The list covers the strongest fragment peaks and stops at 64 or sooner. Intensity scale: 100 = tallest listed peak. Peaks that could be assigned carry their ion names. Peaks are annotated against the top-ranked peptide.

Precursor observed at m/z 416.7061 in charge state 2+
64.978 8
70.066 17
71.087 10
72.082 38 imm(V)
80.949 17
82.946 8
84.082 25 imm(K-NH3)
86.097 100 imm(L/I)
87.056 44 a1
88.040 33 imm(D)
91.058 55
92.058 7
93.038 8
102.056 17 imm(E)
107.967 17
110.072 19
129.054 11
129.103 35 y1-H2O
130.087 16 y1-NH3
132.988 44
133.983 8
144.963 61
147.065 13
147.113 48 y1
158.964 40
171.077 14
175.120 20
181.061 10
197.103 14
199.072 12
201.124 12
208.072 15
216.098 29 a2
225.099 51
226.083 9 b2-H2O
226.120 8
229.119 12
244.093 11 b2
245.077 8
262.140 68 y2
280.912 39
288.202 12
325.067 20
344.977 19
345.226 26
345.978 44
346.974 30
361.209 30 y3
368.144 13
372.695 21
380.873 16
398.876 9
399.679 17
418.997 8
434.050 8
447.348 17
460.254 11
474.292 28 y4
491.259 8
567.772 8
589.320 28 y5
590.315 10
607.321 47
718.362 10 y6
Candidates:
- NEDLVDK, 0.99
Modified residues: none; Formula: C34H57N9O15; Theoretical neutral mass: 831.3974 Da; Error: +0.3 ppm; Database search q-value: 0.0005; From protein: Ubiquitin thioesterase otulin (OTULIN, Q96BN8); Protein positions: 181-187; Taxon: Homo sapiens; Order taken from the database: none

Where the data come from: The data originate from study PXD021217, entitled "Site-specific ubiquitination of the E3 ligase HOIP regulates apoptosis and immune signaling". Sample from Homo sapiens. The sample: strain: HEK293T; material: cells; extract: GST-linear TUBE pulldown, in-gel tryptic digest. Protein digestion was performed with trypsin. Instrument and fragmentation method: Q Exactive, HCD.